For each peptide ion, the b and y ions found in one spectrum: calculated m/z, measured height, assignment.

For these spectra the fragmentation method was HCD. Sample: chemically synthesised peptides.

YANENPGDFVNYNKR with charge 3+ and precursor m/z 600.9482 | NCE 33
175.1190 8 y1
235.1077 22 b2
290.6637 1 y4(2+)
303.2139 2 y2
347.6852 2 y5(2+)
349.1506 7 b3
397.2194 2 y6(2+)
417.2568 5 y3
470.7536 5 y7(2+)
478.1932 3 b4
528.2671 3 y8(2+)
556.7778 7 y9(2+)
580.3202 8 y4
592.2361 3 b5
605.3042 100 y10(2+)
662.3256 19 y11(2+)
694.3631 29 y5
726.8469 6 y12(2+)
783.8684 15 y13(2+)
793.4315 14 y6
819.3870 11 y14(2+)
861.3373 2 b8
940.4999 14 y7
1008.4058 1 b9
1055.5269 7 y8
1112.5483 9 y9
1209.6011 27 y10
1323.6440 3 y11

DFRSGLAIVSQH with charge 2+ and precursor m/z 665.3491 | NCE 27
156.0768 93 y1
284.1353 8 y2
371.1674 33 y3
374.1928 1 b7(2+)
419.2037 3 b3
430.7349 8 b8(2+)
470.2358 20 y4
480.2691 6 b9(2+)
506.2358 1 b4
523.7851 3 b10(2+)
534.3015 3 y10(2+)
563.2573 1 b5
583.3198 6 y5
587.8144 1 b11(2+)
607.8356 100 y11(2+)
654.3569 4 y6
676.3413 4 b6
747.3784 12 b7
824.4625 1 y8
860.4625 29 b8
911.4945 2 y9
959.5309 30 b9
1046.5629 14 b10
1174.6215 45 b11

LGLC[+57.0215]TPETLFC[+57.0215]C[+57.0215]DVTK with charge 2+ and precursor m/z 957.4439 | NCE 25
147.1128 3 y1
171.1128 2 b2
248.1605 7 y2
284.1969 10 b3
347.2289 3 y3
444.2275 14 b4
462.2558 3 y4
545.2752 22 b5
622.2865 6 y5
642.3279 1 b6
685.3099 15 y11(2+)
735.8338 5 y12(2+)
771.3705 5 b7
782.3171 15 y6
815.8491 13 y13(2+)
872.3912 9 y14(2+)
900.9019 3 y15(2+)
929.3856 26 y7
985.5023 5 b9
1042.4696 11 y8
1132.5707 3 b10
1143.5173 11 y9
1272.5599 4 y10
1292.6013 1 b11
1369.6127 100 y11
1452.6320 1 b12
1470.6603 19 y12
1567.6589 1 b13
1630.6909 3 y13
1666.7274 1 b14
1767.7750 1 b15

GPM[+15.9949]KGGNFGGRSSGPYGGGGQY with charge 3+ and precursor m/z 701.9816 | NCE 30
155.0815 7 b2
182.0812 100 y1
302.1169 11 b3
310.1397 18 y2
329.6525 1 b7(2+)
367.1612 6 y3
403.1867 2 b8(2+)
424.1827 3 y4
430.2119 9 b4
431.6974 2 b9(2+)
460.2082 1 b10(2+)
481.2041 4 y5
487.2333 5 b5
538.2256 15 y6
544.2548 3 b6
581.7747 4 b12(2+)
625.2908 11 b13(2+)
650.2892 2 y14(2+)
653.8015 58 b14(2+)
658.2977 4 b7
701.2889 1 y7
702.3279 9 b15(2+)
783.8596 70 b16(2+)
805.3661 3 b8
812.3702 37 b17(2+)
840.8810 34 b18(2+)
862.3876 2 b9
869.3917 36 b19(2+)
897.9025 34 b20(2+)
961.9318 37 b21(2+)
1075.5101 1 b11
1162.5422 1 b12
1242.5498 1 y13
1249.5742 1 b13
1306.5957 1 b14

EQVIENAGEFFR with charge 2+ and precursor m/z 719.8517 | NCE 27
175.1190 25 y1
258.1085 64 b2
322.1874 9 y2
357.1768 42 b3
469.2558 14 y3
470.2609 10 b4
655.3198 40 y5
655.3304 40 y11(2+)
726.3569 28 y6
840.3999 55 y7
841.4050 19 b8
969.4424 100 y8
970.4476 39 b9
1082.5265 73 y9
1181.5950 41 y10

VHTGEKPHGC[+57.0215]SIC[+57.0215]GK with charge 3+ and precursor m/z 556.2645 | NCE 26
237.1346 36 b2
338.1823 4 b3
572.2735 4 y10(2+)
636.7948 3 y11(2+)
665.3055 17 y12(2+)
715.8294 100 y13(2+)
781.3331 4 y7
784.3588 3 y14(2+)
1015.4448 4 y9